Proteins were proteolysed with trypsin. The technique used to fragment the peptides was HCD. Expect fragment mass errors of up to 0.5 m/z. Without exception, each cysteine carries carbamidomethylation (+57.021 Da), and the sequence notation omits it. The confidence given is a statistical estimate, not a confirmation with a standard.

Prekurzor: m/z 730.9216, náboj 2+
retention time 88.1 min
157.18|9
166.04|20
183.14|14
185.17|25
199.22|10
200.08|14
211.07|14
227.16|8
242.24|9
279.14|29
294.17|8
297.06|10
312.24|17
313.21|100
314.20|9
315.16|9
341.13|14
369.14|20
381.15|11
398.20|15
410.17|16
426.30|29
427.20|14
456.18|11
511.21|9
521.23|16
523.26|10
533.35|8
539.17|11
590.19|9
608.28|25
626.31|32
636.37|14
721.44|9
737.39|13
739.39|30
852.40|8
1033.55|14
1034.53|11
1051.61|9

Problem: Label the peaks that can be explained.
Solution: y(1) 166.04, y(2) 279.14, b(2) 185.17, b(3) 313.21, b(4) 426.30, b(5) 523.26, b(6) 636.37, b(7) 737.39, b(11)-H2O 1051.61, a(2) 157.18, a(4) 398.20

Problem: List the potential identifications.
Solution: IAQLPLTGSTSIIF
Confidence in the match: near certain

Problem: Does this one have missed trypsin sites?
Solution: Missed cleavages: none.